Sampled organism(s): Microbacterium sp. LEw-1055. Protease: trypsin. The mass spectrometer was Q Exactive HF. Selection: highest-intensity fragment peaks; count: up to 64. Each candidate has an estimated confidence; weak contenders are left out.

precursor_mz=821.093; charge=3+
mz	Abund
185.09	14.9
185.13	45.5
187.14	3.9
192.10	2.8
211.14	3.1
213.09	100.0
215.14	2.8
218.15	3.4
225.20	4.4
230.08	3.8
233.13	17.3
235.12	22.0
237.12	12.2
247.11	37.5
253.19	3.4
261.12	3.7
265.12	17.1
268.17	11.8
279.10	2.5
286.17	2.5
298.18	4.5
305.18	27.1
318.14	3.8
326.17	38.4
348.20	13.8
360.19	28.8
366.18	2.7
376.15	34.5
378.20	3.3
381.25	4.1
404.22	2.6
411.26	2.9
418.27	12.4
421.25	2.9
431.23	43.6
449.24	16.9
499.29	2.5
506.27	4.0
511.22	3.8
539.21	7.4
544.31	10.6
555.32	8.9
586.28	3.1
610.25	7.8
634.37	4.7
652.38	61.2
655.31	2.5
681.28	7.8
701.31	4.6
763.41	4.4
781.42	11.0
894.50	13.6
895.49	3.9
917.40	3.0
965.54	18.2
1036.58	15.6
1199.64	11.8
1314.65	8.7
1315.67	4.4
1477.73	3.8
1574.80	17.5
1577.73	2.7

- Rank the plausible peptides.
  - AIYTLPDLPYDYAALEPHISAK, 99%

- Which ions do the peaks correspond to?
  213.09 (internal PD), 652.38 (y6), 185.13 (b2), 431.23 (b4-H2O), 326.17 (internal LPD), 247.11 (internal YT-H2O), 376.15 (internal PYD), 360.19 (internal IYT-H2O), 305.18 (y3), 235.12 (internal PH), 965.54 (y9), 1574.80 (y14), 233.13 (internal PY-CO), 265.12 (internal YT), 449.24 (b4), 1036.58 (y10), 185.09 (internal PD-CO), 348.20 (b3), 894.50 (y8), 418.27 (y4), 237.12 (internal YT-CO), 1199.64 (y11), 781.42 (y7), 544.31 (b5-H2O), 555.32 (y5), 1314.65 (y12), 610.25 (internal PYDYA), 681.28 (internal PYDYAA), 539.21 (internal PYDY), 634.37 (y6-H2O), 701.31 (internal PDLPYD), 763.41 (y7-H2O), 506.27 (internal PHISA), 187.14 (internal TL-CO), 1477.73 (y13), 261.12 (internal PY), 218.15 (y2), 378.20 (internal IYT), 211.14 (internal LP), 586.28 (internal PDLPY), 421.25 (a4), 215.14 (internal TL), 279.10 (internal YD)

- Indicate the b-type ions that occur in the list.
  b2, b3 and b4.